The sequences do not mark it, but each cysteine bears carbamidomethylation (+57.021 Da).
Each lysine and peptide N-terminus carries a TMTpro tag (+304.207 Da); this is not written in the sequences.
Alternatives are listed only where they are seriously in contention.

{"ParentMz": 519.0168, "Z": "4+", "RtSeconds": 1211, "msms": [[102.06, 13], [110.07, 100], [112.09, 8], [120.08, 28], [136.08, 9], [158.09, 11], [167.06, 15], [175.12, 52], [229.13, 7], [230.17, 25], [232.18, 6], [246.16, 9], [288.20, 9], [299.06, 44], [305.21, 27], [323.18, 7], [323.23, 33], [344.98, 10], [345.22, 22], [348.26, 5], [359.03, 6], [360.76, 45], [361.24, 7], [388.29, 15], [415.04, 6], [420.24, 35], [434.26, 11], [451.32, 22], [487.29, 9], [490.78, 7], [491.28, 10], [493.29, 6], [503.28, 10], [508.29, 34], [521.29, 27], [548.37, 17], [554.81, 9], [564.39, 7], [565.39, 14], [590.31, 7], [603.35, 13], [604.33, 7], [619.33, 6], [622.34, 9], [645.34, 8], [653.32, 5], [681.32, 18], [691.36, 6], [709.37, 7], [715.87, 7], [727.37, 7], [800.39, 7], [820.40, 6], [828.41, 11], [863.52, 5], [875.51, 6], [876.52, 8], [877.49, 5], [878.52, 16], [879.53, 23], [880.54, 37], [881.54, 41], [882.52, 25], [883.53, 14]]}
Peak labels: y1+ +R (175.12), y3++ +NK (361.24), y6++ +SGD (490.78), y7++ +Q (554.81), y11++ (820.40), b1+ +E (434.26), b2+ +S (521.29), b3+ +C (681.32), y1-NH3+ (158.09), b2-H2O+ (503.28), a2+ (493.29), a3+ (653.32), imm E (102.06), imm H (110.07), imm R-NH3 (112.09), imm F (120.08), cleaved tag (305.21)
Potential peptides:
- ESCFHQSGDNKR (99%)
Modified residues: only the fixed ones
Precursor mass error: +1.3 ppm
Backbone bonds with an ion: 7 of 11
Neutral mass: 2072.038 Da
Order not fixed by the main ion series: F4-H5, S7-D9, N10-K11

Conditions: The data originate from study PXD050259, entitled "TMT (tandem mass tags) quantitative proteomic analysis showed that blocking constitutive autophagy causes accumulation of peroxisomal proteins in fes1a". Sample source (organism): Arabidopsis thaliana. Conditions of this sample: material: seedlings; medium: MS solid medium. The protein sample was treated with trypsin for digestion. Acquisition: HCD on Q Exactive HF.